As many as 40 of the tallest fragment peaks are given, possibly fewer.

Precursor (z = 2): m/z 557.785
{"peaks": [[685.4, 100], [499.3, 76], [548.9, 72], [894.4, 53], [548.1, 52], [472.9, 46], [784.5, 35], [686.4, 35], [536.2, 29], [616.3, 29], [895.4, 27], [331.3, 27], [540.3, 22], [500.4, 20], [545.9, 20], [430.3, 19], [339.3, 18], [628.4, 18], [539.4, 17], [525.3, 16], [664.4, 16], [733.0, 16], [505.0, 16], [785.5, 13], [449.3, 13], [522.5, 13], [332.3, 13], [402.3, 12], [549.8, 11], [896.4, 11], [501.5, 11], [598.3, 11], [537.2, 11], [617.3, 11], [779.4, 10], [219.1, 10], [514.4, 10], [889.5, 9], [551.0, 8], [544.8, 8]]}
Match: LGC[Carbamidomethyl]VGEPLNR (prob. 0.99)
Modifications: carbamidomethylation on C3; Calculated mass: 1113.5601 Da; Share of listed intensity explained: 54%; Neutral mass: 1113.555 Da; Order not fixed by the main ion series: L1-G2, L8-R10
Fragment assignments:
- 331.3: b3
- 402.3: y3
- 430.3: b4
- 472.9: y8++
- 499.3: y4
- 500.4: y4 M+1
- 548.9: prec-H2O++
- 598.3: b6-H2O
- 616.3: b6
- 617.3: b6 M+1
- 628.4: y5
- 685.4: y6
- 686.4: y6 M+1
- 784.5: y7
- 785.5: y7 M+1

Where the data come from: Biological source: Magallana gigas. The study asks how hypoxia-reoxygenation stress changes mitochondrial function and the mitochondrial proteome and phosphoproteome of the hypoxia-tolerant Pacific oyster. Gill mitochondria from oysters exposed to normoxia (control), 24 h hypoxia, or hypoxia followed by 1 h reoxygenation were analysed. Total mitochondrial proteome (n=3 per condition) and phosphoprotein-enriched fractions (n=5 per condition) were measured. Digest: trypsin. Fragment tolerance: 0.5 m/z.